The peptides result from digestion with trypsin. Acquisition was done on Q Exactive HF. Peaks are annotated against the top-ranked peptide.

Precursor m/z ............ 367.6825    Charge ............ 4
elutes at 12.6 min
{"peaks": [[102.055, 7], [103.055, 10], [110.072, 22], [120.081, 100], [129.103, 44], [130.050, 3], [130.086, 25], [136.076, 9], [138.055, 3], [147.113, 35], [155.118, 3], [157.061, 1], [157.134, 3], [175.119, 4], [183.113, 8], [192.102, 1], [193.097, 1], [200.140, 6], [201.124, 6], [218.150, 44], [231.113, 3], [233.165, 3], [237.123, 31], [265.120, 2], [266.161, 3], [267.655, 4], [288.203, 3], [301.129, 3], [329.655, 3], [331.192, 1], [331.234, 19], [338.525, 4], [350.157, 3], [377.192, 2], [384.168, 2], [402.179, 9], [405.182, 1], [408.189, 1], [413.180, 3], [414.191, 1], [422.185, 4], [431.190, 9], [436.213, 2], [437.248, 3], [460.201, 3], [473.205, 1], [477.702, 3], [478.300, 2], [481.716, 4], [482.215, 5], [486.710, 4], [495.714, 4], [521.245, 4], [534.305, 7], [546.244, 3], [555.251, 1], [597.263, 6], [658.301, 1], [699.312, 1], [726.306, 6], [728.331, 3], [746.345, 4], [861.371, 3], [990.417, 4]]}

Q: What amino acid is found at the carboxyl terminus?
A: K, lysine.

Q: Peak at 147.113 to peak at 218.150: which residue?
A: The step is 71.037; alanine (A) has residue mass 71.037 and matches it.

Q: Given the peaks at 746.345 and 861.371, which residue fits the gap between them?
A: A residue mass of 115.027, that of aspartate (D), matches the observed gap of 115.026.

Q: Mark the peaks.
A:
- Imm-F, 120.081
- y1-18, 129.103
- y2, 218.150
- y1, 147.113
- a2, 237.123
- y1-17, 130.086
- Imm-H, 110.072
- y3, 331.234
- b7^2, 431.190
- Imm-Y, 136.076
- b3, 402.179
- Imm-E, 102.055
- y2-18, 200.140
- y2-17, 201.124
- b8-18^2, 486.710
- b8, 990.417
- b8^2, 495.714
- b7-18^2, 422.185
- b6, 746.345
- internal-YH, 301.129
- internal-HK, 266.161
- internal-KESD, 460.201
- b6-18, 728.331
- b7, 861.371
- b3-18, 384.168
- y4, 478.300
- b2, 265.120

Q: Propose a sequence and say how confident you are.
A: TYHKESDEFIAK
Est. probability: 99%
Competing matches: none found

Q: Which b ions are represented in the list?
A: b2, b3, b6, b7 and b8.

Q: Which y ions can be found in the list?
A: y1, y2, y3 and y4.

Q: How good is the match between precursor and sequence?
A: The mass error is -2.2 ppm, as the calculated m/z is 367.6833.

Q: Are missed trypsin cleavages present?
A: Total missed: 1 (after K4).